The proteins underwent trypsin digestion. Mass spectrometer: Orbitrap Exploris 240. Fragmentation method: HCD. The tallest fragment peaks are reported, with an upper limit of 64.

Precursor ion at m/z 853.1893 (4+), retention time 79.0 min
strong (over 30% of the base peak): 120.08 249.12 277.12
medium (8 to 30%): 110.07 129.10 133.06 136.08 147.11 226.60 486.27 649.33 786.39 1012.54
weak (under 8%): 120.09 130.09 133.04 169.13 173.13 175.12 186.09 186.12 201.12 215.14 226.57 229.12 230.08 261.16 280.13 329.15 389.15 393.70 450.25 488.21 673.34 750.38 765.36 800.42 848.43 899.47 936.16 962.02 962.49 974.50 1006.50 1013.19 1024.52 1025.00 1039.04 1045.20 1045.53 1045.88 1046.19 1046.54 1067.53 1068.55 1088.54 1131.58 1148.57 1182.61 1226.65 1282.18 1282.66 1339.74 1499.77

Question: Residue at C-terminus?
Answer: Lysine, written K.

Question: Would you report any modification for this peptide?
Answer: Yes, record carbamidomethylation on C18.

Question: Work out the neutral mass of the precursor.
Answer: With 1.00728 as the proton mass, (m/z − 1.00728) × 4 = 3408.728 Da.

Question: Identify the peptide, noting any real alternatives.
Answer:
1. FEVNDLESLTGKYDTVVC(+57.02)LDVLIHYPQNK (confidence 99%)

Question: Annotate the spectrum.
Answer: 147.11 y1+, 261.16 y2+, 486.27 y4+, 649.33 y5+, 786.39 y6+, 393.70 y6++, 899.47 y7+, 450.25 y7++, 1226.65 y10+, 1339.74 y11+, 1499.77 y12+, 750.38 y12++, 1039.04 y17++, 1131.58 y19++, 1282.18 y22++, 1045.20 y27+++, 277.12 b2+, 1088.54 b28+++, 129.10 y1-H2O+, 130.09 y1-NH3+, 249.12 a2+, 173.13 internal SL-CO, 186.12 internal GK, 201.12 internal SL, 215.14 internal LT, 229.12 internal EV, 230.08 internal ND, 329.15 internal VND, 389.15 internal C(+57.02)LD, 110.07 immonium H, 120.08 immonium F, 133.04 immonium C(cam), 136.08 immonium Y

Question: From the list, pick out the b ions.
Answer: b2 and b28.

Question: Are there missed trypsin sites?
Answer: 1 found, after K12.

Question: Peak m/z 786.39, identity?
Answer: m/z 786.39, ion y6+, the last 6 residues (HYPQNK), charge 1+.

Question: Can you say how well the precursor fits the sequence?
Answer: Theory gives m/z 853.1801; the error is then +10.8 ppm.